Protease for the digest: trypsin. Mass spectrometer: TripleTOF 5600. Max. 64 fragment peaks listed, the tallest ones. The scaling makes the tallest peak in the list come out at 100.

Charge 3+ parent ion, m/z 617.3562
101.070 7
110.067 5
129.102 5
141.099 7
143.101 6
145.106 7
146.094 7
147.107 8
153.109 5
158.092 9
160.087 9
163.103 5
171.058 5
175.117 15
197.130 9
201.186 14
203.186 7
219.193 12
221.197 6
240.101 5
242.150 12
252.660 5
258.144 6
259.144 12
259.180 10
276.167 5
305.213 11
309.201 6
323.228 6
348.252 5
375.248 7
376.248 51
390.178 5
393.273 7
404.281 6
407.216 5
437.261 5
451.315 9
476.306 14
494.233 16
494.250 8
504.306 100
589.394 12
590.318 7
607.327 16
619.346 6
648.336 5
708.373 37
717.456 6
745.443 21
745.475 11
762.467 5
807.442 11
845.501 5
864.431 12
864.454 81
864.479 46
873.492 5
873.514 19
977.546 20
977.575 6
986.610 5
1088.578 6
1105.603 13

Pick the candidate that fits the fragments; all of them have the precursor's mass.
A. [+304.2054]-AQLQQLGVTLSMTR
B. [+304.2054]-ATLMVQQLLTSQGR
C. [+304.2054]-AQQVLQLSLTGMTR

Answer: A
Totals of matched b and y ions: 14 for A, 2 for B and 4 for C.

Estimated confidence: 0.90
Identified fragments:
Q immonium	101.070
y1-NH3	158.092
y1	175.117
internal QL	242.150
internal GVT	258.144
y2-NH3	259.144
y2	276.167
intact tag	305.213
a1	348.252
b1	376.248
y3-NH3	390.178
a2	476.306
y4	494.233
b2	504.306
a3	589.394
y5	607.327
y6	708.373
a4	717.456
b4	745.443
y7	807.442
y8	864.454
b5	873.514
y9	977.546
b6	986.610
y10-NH3	1088.578
y10	1105.603